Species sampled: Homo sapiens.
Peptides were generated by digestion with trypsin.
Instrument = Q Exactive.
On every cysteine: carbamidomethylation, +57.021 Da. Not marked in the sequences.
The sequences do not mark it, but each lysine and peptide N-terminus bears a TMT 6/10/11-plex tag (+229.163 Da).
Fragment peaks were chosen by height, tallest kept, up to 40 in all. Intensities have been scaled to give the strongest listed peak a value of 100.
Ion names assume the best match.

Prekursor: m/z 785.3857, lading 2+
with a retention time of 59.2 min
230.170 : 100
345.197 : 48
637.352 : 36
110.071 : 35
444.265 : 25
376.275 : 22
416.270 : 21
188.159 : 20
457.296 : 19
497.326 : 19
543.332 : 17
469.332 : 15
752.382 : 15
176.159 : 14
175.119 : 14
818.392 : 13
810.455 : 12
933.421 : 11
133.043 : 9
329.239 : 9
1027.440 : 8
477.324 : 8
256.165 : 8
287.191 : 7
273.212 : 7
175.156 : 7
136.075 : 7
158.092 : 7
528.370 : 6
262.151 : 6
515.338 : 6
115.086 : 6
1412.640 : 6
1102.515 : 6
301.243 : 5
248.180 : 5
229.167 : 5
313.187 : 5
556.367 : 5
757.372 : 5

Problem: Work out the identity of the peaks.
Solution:
m/z 376.28: y1 +K
m/z 477.32: y2 +T
m/z 637.35: y3 +C
m/z 752.38: y4 +N[+0.9840]
m/z 1027.44: y6 +CD
m/z 345.20: b1 +D
m/z 444.27: b2 +V
m/z 543.33: b3 +V
m/z 818.39: b5 +CD
m/z 933.42: b6 +N[+0.9840]
m/z 416.27: a2
m/z 515.34: a3
m/z 133.04: imm C(cam)
m/z 230.17: cleaved tag

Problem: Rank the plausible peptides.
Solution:
* DVVCDN[+0.9840]CTK: 0.99